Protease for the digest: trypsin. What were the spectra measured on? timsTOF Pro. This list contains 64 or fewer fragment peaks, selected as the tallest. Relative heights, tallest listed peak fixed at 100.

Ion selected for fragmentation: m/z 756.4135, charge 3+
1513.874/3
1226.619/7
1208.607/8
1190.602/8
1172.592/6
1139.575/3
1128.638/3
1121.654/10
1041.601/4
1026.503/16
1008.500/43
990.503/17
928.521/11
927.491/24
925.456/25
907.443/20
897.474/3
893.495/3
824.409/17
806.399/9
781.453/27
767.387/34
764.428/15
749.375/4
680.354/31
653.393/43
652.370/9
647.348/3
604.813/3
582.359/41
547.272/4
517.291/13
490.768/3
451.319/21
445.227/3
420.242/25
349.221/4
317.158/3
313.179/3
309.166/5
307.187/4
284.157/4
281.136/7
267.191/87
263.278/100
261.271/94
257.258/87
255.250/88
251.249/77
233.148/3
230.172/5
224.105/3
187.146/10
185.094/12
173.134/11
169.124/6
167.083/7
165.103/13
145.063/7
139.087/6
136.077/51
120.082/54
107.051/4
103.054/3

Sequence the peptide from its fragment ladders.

Precursor neutral mass is 2266.219 Da (m/z 756.4135, charge state 3+).

y ions in order from the C-terminus, measured from water plus a proton (19.018):
y1 451.319: +432.301 = K(+304.21)
y2 582.359: +131.040 = M
y3 653.393: +71.034 = A
y4 781.453: +128.060 = Q
y5 928.521: +147.068 = F
y6 1041.601: +113.080 = L/I
y7 1128.638: +87.037 = S
Remaining mass between the last y ion and MH+: 1138.59 = unidentified residues

The b series is read from the N-terminus and starts from a proton (1.007):
b1 420.242: +419.235 = D with the terminal +304.21
b2 517.291: +97.049 = P
b3 680.354: +163.063 = Y
b4 767.387: +87.033 = S
b5 824.409: +57.022 = G
b6 925.456: +101.047 = T
b7 1026.503: +101.047 = T
b9 1226.619: +200.116 = a gap consistent with L/I + S, or T + V

Joining the ladders at b 1026.503 and y 1128.638: 113.09 = L/I

Match = [+304.2071]-DPYSGTTISLFQAMK[+304.2071], mass (calc.) = 2266.216 Da. Caveat: nothing in these steps tells L from I.

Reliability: 0.99
Ions assigned:
451.319 y1
582.359 y2
653.393 y3
781.453 y4
928.521 y5
1041.601 y6
1128.638 y7
420.242 b1
517.291 b2
680.354 b3
767.387 b4
824.409 b5
925.456 b6
1026.503 b7
1226.619 b9
764.428 y4-NH3
749.375 b4-H2O
806.399 b5-H2O
907.443 b6-H2O
1008.500 b7-H2O
1208.607 b9-H2O
120.082 immonium F
136.077 immonium Y